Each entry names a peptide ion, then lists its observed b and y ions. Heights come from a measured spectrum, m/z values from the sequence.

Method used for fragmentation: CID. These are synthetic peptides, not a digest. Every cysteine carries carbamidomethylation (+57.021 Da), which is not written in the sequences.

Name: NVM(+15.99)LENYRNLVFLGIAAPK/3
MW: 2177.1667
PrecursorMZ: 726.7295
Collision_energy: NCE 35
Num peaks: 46
214.119 1 b2
244.166 8 y2
250.166 1 y5 2+
315.203 22 y3
335.218 1 y7 2+
361.154 5 b3
386.240 5 y4
408.753 3 y8 2+
458.287 2 y9 2+
474.238 3 b4
499.324 9 y5
518.748 2 b8 2+
556.345 65 y6
575.769 17 b9 2+
603.281 7 b5
632.311 42 b10 2+
649.901 6 y12 2+
669.429 25 y7
681.845 55 b11 2+
717.324 2 b6
731.432 4 y13 2+
755.380 28 b12 2+
788.454 9 y14 2+
811.922 31 b13 2+
816.498 88 y8
840.432 29 b14 2+
852.975 22 y15 2+
880.387 6 b7
896.974 31 b15 2+
909.517 30 y16 2+
915.566 35 y9
932.493 58 b16 2+
968.011 57 b17 2+
983.035 100 y17 2+
1016.538 4 b18 2+
1028.650 2 y10
1032.569 2 y18 2+
1036.488 2 b8
1142.693 2 y11
1150.531 3 b9
1263.615 2 b10
1298.794 1 y12
1362.683 4 b11
1509.752 1 b12
1575.901 1 y14
1622.836 1 b13

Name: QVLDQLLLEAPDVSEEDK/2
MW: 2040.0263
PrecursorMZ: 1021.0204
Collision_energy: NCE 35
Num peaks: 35
341.218 1 b3
391.182 1 y3
456.245 3 b4
520.225 2 y4
584.304 3 b5
607.257 18 y5
672.830 1 y12 2+
697.388 9 b6
706.325 5 y6
729.372 1 y13 2+
793.401 26 y14 2+
810.472 16 b7
821.352 2 y7
850.915 1 y15 2+
907.457 12 y16 2+
918.405 93 y8
923.556 24 b8
956.991 1 y17 2+
989.442 100 y9
1052.599 29 b9
1118.485 56 y10
1123.636 35 b10
1220.688 1 b11
1231.569 48 y11
1335.715 1 b12
1344.653 22 y12
1434.784 8 b13
1457.737 7 y13
1521.816 1 b14
1585.796 2 y14
1650.859 1 b15
1700.823 3 y15
1779.901 1 b16
1813.907 1 y16
1894.928 1 b17

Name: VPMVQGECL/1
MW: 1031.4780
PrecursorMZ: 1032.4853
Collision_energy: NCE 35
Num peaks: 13
292.133 2 y2
328.169 13 b3
421.175 2 y3
427.237 10 b4
478.197 5 y4
555.296 59 b5
606.255 46 y5
612.317 16 b6
705.324 41 y6
741.360 100 b7
836.364 8 y7
901.391 59 b8
933.417 49 y8

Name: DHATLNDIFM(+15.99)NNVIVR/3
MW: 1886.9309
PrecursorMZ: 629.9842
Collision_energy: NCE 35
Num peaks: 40
213.093 1 b4 2+
253.093 2 b2
269.635 1 b5 2+
274.187 21 y2
324.130 1 b3
326.656 1 b6 2+
357.716 2 y6 2+
384.170 6 b7 2+
387.271 46 y3
425.178 1 b4
431.234 18 y7 2+
440.712 17 b8 2+
486.340 18 y4
504.768 100 y8 2+
514.246 11 b9 2+
538.262 3 b5
561.310 6 y9 2+
587.763 28 b10 2+
600.383 11 y5
618.824 19 y10 2+
644.785 3 b11 2+
652.305 4 b6
675.845 2 y11 2+
701.806 13 b12 2+
714.426 28 y6
732.387 2 y12 2+
751.341 84 b13 2+
767.332 34 b7
782.911 1 y13 2+
807.883 40 b14 2+
818.430 3 y14 2+
857.417 62 b15 2+
861.461 29 y7
880.416 57 b8
1008.530 28 y8
1027.484 9 b9
1121.614 1 y9
1174.520 2 b10
1236.641 1 y10
1288.563 1 b11

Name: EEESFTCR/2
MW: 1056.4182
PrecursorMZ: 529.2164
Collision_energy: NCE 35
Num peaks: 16
175.119 10 y1
259.092 4 b2
292.136 2 y4 2+
335.150 16 y2
388.135 3 b3
400.174 15 y6 2+
436.197 100 y3
464.695 8 y7 2+
475.167 35 b4
583.266 15 y4
622.235 2 b5
670.298 16 y5
723.283 5 b6
799.340 9 y6
883.314 3 b7
928.383 3 y7